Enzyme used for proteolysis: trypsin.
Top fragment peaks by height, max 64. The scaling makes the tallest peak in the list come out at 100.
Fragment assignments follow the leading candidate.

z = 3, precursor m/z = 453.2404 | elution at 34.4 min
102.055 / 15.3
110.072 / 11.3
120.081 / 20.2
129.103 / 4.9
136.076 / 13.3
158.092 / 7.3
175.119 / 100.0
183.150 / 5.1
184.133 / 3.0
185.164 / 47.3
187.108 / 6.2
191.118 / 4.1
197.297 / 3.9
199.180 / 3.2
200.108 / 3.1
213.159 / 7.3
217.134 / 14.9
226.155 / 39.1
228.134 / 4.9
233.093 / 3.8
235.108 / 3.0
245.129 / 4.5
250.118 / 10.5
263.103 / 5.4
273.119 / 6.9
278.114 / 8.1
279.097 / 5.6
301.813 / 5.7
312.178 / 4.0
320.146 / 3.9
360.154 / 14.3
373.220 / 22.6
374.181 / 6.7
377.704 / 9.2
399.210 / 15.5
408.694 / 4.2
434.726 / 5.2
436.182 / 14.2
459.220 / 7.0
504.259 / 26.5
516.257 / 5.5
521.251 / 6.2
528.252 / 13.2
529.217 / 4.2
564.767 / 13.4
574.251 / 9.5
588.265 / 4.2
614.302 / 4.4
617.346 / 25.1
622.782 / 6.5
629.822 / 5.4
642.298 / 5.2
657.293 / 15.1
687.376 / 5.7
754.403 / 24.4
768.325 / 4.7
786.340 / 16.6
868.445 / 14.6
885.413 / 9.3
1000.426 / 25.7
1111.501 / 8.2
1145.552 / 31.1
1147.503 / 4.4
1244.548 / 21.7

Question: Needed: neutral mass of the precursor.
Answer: 1356.699 Da, which is the difference m/z − 1.00728 multiplied by 3.

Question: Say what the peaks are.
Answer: y1 +R at 175.119, y3 +PT at 373.220, y4 +M at 504.259, y5 +L at 617.346, y6 +H at 754.403, y6^2+ at 377.704, y7 +N at 868.445, y7^2+ at 434.726, y8^2+ +Y at 516.257, y9 +N at 1145.552, y10^2+ +I at 629.822, b2 +VI at 213.159, y1-17 at 158.092, y9-17^2+ at 564.767, a2 at 185.164, internal-IN at 228.134, internal-NY-28 at 250.118, internal-NY at 278.114, internal-YNHL at 528.252, internal-NYNH at 529.217, immonium H at 110.072, immonium Y at 136.076

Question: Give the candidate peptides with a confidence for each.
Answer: VINYNHLMPTR (prob. 99%)

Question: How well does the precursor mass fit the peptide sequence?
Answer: Against the calculated m/z of 453.2397, the error is +1.6 ppm.